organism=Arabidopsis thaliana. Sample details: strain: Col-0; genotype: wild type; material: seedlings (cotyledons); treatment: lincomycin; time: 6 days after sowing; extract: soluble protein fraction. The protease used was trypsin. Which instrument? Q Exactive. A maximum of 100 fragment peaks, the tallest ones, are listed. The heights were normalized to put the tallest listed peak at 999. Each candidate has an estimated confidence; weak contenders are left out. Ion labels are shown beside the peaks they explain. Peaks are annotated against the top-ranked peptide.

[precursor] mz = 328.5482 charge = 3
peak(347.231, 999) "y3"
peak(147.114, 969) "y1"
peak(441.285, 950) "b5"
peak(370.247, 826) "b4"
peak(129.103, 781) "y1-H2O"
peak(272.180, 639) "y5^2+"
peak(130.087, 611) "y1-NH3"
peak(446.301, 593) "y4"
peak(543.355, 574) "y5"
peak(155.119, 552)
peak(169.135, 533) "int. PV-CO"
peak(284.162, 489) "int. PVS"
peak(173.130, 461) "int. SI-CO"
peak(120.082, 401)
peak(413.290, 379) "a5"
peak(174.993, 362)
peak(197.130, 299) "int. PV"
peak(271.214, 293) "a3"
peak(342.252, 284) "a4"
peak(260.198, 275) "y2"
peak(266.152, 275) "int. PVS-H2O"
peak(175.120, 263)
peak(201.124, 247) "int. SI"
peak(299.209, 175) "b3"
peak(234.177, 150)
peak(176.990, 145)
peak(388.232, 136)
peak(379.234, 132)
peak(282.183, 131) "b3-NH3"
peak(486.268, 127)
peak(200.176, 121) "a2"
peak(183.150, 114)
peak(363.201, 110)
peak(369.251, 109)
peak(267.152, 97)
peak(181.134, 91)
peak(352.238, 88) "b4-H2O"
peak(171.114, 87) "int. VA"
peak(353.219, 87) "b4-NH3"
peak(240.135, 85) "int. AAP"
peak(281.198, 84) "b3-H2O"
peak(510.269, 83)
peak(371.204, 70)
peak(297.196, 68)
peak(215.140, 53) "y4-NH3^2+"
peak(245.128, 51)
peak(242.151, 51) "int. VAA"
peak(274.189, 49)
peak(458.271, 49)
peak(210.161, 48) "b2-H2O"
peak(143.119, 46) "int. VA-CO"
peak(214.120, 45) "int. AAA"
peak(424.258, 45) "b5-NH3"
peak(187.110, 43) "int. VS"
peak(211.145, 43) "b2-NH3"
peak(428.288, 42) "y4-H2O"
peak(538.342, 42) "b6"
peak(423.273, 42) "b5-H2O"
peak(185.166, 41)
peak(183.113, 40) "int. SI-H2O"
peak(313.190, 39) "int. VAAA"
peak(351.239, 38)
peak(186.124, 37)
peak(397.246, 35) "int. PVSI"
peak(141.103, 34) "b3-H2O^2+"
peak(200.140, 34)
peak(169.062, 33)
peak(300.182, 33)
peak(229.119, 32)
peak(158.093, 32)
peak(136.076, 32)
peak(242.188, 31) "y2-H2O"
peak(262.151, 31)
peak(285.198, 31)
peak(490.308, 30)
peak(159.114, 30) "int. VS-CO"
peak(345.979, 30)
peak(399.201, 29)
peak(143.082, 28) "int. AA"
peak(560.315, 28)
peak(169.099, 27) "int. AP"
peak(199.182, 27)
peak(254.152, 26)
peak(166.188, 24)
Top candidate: KVAAAPVSIK 99%
Backbone bonds with an ion: 7 of 9 | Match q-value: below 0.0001 | Neutral mass: 982.623 Da | Order taken from the database: K1-A3